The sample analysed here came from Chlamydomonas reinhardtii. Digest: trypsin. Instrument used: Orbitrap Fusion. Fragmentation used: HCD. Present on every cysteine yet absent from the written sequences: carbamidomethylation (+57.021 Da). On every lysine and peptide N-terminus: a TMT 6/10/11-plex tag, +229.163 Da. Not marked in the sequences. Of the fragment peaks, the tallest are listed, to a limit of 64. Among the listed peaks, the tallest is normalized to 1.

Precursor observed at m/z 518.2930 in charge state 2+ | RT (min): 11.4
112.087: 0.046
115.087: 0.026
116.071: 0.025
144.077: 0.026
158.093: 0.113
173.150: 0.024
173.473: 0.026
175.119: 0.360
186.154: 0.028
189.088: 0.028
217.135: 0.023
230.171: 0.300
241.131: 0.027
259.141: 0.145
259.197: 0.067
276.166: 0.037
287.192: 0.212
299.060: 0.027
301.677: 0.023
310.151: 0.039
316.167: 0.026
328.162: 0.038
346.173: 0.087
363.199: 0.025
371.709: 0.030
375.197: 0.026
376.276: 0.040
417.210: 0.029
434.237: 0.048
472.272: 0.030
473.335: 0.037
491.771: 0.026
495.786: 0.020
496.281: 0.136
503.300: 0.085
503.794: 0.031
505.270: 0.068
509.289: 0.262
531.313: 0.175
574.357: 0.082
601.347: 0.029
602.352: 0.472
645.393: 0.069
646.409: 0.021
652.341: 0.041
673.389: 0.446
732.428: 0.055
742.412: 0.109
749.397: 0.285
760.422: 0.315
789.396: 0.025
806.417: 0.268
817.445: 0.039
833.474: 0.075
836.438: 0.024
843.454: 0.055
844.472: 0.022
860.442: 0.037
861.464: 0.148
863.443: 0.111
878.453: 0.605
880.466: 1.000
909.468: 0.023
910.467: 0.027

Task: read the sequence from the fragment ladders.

Converting the precursor at m/z 518.2930 (2+) to neutral mass gives 1034.571 Da.

Starting from water plus a proton (19.018), the y series reads from the C-terminus:
y1 175.119: +156.101 = R
y2 276.166: +101.047 = T
y3 363.199: +87.033 = S
y4 434.237: +71.038 = A
y5 505.270: +71.033 = A
y6 652.341: +147.071 = F
y7 749.397: +97.056 = P
From the last y ion up to MH+: 286.18 = G with the terminal +229.16

b series (read from the N-terminus; start 1.007, a proton):
b1 287.192: +286.185 = G with the terminal +229.16
b3 531.313: +244.121 = a gap that fits F + P, or L/I + M (order open)
b4 602.352: +71.039 = A
b5 673.389: +71.037 = A
b6 760.422: +87.033 = S
b7 861.464: +101.042 = T
How far from the last b ion to MH+ minus water? 156.10 = R

The peptide comes out as GPFAASTR, calculated mass 1034.571 Da.

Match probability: 99%
Fragment matches:
- 112.09: immonium R-NH3
- 158.09: y1-NH3
- 175.12: y1
- 189.09: internal ST
- 230.17: intact tag
- 259.14: y2-NH3
- 259.20: a1
- 276.17: y2
- 287.19: b1
- 316.17: internal PFA
- 346.17: y3-NH3
- 363.20: y3
- 375.20: y7++
- 417.21: y4-NH3
- 434.24: y4
- 505.27: y5
- 509.29: precursor-H2O++
- 531.31: b3
- 574.36: a4
- 602.35: b4
- 645.39: a5
- 652.34: y6
- 673.39: b5
- 732.43: a6
- 742.41: b6-H2O
- 749.40: y7
- 760.42: b6
- 833.47: a7
- 843.45: b7-H2O
- 861.46: b7